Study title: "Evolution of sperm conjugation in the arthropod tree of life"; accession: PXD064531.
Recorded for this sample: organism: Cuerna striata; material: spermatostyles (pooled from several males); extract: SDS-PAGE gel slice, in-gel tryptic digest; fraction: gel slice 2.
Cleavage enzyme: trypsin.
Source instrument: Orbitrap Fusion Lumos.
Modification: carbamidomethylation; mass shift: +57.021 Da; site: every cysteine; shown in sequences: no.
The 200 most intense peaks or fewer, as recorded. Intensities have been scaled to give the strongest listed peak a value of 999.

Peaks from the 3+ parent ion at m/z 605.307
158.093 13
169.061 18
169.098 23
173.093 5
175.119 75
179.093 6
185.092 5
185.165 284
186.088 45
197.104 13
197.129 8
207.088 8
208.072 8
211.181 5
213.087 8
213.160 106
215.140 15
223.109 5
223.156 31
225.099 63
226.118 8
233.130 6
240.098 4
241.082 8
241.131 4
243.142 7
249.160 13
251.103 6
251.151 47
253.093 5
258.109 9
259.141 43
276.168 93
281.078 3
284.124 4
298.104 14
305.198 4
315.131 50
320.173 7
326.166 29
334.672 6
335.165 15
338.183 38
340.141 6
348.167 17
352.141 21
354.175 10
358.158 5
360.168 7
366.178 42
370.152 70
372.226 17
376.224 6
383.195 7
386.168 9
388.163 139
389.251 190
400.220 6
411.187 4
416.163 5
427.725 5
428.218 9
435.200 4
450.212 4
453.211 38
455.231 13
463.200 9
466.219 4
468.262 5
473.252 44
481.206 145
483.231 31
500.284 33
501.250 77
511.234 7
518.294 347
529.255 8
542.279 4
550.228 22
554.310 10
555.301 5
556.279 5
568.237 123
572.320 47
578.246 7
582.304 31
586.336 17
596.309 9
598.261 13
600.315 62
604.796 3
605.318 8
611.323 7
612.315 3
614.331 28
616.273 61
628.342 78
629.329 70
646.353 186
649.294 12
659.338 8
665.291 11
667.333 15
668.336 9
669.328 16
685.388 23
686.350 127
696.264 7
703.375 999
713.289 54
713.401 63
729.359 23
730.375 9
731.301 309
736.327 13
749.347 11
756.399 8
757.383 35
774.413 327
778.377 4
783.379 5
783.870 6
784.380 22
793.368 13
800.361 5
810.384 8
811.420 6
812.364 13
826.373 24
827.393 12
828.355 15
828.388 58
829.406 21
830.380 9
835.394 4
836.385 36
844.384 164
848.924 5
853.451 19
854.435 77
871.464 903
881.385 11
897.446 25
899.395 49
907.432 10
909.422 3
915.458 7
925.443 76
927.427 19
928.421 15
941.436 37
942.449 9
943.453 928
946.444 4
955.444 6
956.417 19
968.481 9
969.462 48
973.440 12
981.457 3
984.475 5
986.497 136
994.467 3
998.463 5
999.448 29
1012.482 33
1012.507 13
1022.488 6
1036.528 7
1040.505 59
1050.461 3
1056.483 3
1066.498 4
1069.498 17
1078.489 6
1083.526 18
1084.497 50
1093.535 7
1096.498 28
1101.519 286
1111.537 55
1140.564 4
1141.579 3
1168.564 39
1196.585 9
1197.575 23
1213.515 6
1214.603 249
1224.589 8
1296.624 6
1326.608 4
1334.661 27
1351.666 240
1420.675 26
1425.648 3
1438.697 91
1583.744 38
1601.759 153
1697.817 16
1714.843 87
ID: VLYSHLDDPAGQEITR
Assignment confidence: 99%
Alternative assignments: n/a
Mods: none | Elemental formula: C79H124N22O27 | Monoisotopic mass: 1812.9006 Da | Intensity explained: 79% | Cleavages seen: 15 of 15 | Source protein: Aconitase/3-isopropylmalate dehydratase large subunit alpha/beta/alpha domain-containing protein (g.37027, A0A1B6EQJ4) | Location: 57-72 | Measured neutral mass: 1812.899 Da | Residues the ladder does not order: none
Fragment ions:
m/z 158.09: y1-NH3
m/z 169.10: int. PA
m/z 175.12: y1
m/z 185.09: int. DP-CO
m/z 185.17: a2
m/z 186.09: int. GQ
m/z 197.10: int. SH-CO
m/z 197.13: int. IT-H2O
m/z 207.09: int. SH-H2O
m/z 213.09: int. DP
m/z 213.16: b2
m/z 215.14: int. IT
m/z 223.11: int. YS-CO
m/z 223.16: int. HL-CO
m/z 225.10: int. SH
m/z 226.12: int. PAG
m/z 240.10: int. QE-H2O
m/z 251.10: int. YS
m/z 251.15: int. HL
m/z 258.11: int. QE
m/z 259.14: y2-NH3
m/z 276.17: y2
m/z 284.12: int. DPA
m/z 315.13: int. GQE
m/z 320.17: int. SHL-H2O
m/z 338.18: int. SHL
m/z 354.18: int. PAGQ
m/z 366.18: int. HLD
m/z 370.15: int. YSH-H2O
m/z 372.23: y3-NH3
m/z 376.22: b3
m/z 386.17: int. AGQE
m/z 388.16: int. YSH
m/z 389.25: y3
m/z 427.73: y8-NH3 2+
m/z 428.22: int. GQEI
m/z 453.21: int. SHLD
m/z 481.21: int. HLDD
m/z 500.28: y4-H2O
m/z 501.25: int. LYSH
m/z 518.29: y4
m/z 556.28: b10 2+
m/z 572.32: a5
m/z 582.30: b5-H2O
m/z 596.31: int. PAGQEI
m/z 600.32: b5
m/z 628.34: y5-H2O
m/z 629.33: y5-NH3
m/z 646.35: y5
m/z 667.33: y12-H2O 2+
m/z 686.35: y6-NH3
m/z 703.38: y6
m/z 713.40: b6
m/z 756.40: y7-H2O
m/z 757.38: y7-NH3
m/z 774.41: y7
m/z 848.92: y15-H2O 2+
m/z 853.45: y8-H2O
m/z 854.44: y8-NH3
m/z 871.46: y8
m/z 915.46: a8
m/z 925.44: b8-H2O
m/z 943.45: b8
m/z 968.48: y9-H2O
m/z 969.46: y9-NH3
m/z 986.50: y9
m/z 1012.51: a9
m/z 1022.49: b9-H2O
m/z 1040.51: b9
m/z 1084.50: y10-NH3
m/z 1093.54: b10-H2O
m/z 1101.52: y10
m/z 1111.54: b10
m/z 1140.56: a11
m/z 1168.56: b11
m/z 1196.59: y11-H2O
m/z 1197.58: y11-NH3
m/z 1214.60: y11
m/z 1296.62: b12
m/z 1351.67: y12
m/z 1420.68: y13-H2O
m/z 1438.70: y13
m/z 1583.74: y14-H2O
m/z 1601.76: y14
m/z 1697.82: y15-NH3
m/z 1714.84: y15